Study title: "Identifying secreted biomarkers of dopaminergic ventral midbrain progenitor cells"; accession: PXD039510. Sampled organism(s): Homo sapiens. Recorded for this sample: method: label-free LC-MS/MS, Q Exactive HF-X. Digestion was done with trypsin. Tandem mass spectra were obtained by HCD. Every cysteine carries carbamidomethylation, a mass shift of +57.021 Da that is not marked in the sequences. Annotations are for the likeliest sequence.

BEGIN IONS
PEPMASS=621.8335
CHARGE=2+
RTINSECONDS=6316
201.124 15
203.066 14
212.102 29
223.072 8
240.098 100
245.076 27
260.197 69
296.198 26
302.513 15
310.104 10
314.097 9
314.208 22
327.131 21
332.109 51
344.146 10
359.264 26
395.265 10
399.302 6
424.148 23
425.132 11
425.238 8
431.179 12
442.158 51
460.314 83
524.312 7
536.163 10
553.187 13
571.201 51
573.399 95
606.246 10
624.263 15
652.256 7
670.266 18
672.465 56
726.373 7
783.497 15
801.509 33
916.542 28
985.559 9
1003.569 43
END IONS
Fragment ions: 260.197 (y2); 359.264 (y3); 460.314 (y4); 573.399 (y5); 672.465 (y6); 801.509 (y7); 916.542 (y8); 1003.569 (y9); 240.098 (b2); 327.131 (b3); 442.158 (b4); 571.201 (b5); 670.266 (b6); 783.497 (y7-H2O); 985.559 (y9-H2O); 223.072 (b2-NH3); 310.104 (b3-NH3); 424.148 (b4-H2O); 425.132 (b4-NH3); 553.187 (b5-H2O); 652.256 (b6-H2O); 212.102 (a2); 201.124 (internal TV); 203.066 (internal SD); 245.076 (internal DE); 296.198 (internal VLT-H2O); 314.097 (internal SDE-H2O); 314.208 (internal VLT); 332.109 (internal SDE); 344.146 (internal DEV); 431.179 (internal SDEV)
Matches:
1. [Gln->pyro-Glu]-QQSDEVLTVIK (0.99)
PTMs: cyclisation to pyroglutamate on the N-terminus
Theoretical neutral mass: 1241.6503 Da
Precursor mass error: +1.7 ppm
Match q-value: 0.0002
Residues whose order the peaks leave open: Q1-Q2, I10-K11